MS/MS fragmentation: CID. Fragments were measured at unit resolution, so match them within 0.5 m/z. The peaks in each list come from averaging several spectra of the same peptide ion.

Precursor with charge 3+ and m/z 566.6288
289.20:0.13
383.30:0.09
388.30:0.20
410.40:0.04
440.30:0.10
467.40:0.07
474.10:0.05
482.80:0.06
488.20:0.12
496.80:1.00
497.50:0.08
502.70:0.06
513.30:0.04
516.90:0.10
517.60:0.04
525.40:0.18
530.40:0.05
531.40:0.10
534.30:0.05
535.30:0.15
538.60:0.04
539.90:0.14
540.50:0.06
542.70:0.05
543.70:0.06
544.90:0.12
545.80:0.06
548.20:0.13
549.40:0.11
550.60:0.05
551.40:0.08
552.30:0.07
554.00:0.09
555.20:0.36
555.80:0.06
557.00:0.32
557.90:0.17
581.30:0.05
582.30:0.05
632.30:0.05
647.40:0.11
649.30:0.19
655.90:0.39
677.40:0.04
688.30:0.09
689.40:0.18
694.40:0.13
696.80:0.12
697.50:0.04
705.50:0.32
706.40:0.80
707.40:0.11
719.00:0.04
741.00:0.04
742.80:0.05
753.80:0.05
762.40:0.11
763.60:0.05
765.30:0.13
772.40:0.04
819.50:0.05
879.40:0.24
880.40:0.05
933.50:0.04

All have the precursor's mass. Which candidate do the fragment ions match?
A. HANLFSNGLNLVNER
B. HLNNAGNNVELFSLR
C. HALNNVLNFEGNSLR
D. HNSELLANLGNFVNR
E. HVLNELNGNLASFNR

Pick D, HNSELLANLGNFVNR. Matched b and y fragment ions: 7 for A, 5 for B, 7 for C, 22 for D and 9 for E.

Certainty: secure
What each peak is:
- b9++, 496.80
- y6, 706.40
- b12++, 655.90
- b13++, 705.50
- b8, 879.40
- y3, 388.30
- y5, 649.30
- y6-NH3, 689.40
- b10++, 525.40
- y4, 535.30
- y2, 289.20
- b6, 694.40
- b7, 765.30
- y6 iso1, 707.40
- b14++, 762.40
- b8++, 440.30
- y6-H2O, 688.30
- b7++, 383.30
- y8++, 467.40
- y9++, 502.70
- y7, 819.50
- b5, 581.30
- b8 iso1, 880.40
- y5-NH3, 632.30
- y8, 933.50
- y7++, 410.40
- b6-NH3, 677.40